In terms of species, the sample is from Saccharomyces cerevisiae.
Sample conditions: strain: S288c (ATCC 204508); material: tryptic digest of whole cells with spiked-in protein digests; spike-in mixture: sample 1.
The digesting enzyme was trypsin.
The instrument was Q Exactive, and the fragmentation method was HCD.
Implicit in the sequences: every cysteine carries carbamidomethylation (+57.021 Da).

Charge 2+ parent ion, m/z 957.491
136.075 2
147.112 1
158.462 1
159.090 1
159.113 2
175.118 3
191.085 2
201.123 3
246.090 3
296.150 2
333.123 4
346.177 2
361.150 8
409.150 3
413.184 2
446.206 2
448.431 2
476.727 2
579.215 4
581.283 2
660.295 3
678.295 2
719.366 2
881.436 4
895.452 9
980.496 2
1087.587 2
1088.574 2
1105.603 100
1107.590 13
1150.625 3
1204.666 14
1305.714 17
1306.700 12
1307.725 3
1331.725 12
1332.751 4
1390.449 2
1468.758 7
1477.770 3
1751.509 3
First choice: ISMNYTVPISQTYQIR
Reliability: high
Other contenders: none in contention
Modified residues: none | Share of listed intensity explained: 63% | Cleavages seen: 7 of 15 | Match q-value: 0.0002 | Residues whose order the peaks leave open: I1-S2, M3-N4, P8-I9, S10-I15
What each peak is:
- imm Y, 136.075
- y(1), 175.118
- b(2), 201.123
- MN internal, 246.090
- SMN internal, 333.123
- MNY internal, 409.150
- b(4), 446.206
- y(7), 895.452
- y(9)-H2O, 1087.587
- y(9)-NH3, 1088.574
- y(9), 1105.603
- y(10), 1204.666
- y(11), 1305.714
- y(12), 1468.758